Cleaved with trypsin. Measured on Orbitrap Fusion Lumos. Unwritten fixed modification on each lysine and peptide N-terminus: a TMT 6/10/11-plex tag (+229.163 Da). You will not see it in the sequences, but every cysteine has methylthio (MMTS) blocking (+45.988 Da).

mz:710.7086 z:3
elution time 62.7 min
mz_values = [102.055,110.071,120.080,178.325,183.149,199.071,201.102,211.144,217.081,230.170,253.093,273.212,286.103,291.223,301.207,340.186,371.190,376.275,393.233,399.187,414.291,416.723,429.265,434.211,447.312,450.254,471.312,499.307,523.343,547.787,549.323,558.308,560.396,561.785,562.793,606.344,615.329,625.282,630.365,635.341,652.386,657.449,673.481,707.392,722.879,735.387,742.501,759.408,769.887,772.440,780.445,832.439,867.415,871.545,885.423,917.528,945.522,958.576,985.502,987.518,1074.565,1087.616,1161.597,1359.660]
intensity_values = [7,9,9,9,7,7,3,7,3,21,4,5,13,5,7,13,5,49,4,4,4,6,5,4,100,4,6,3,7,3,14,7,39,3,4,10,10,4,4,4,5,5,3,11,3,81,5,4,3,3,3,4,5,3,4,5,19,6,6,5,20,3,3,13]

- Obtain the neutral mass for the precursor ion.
  Take the m/z, subtract 1.00728, multiply what remains by 3, and you get 2129.104 Da.

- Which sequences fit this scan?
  {"YGVGEPLESES(ph)LIAK": "secure"}

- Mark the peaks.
  immonium E (102.055); internal-PL-CO (183.149); internal-ES-H2O (199.071); internal-PL (211.144); internal-ES (217.081); tag ion (230.170); internal-EPL (340.186); y1 (376.275); b1 (393.233); y2 (447.312); b2 (450.254); b3 (549.323); y3 (560.396); b4 (606.344); y4 (673.481); a5 (707.392); b5 (735.387); y5-H3PO4 (742.501); b6 (832.439); y6-H3PO4 (871.545); a7 (917.528); b7 (945.522); y7-H3PO4 (958.576); b8 (1074.565); y8-H3PO4 (1087.616); b9 (1161.597); b11-H3PO4 (1359.660)

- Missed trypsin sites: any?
  No missed cleavages.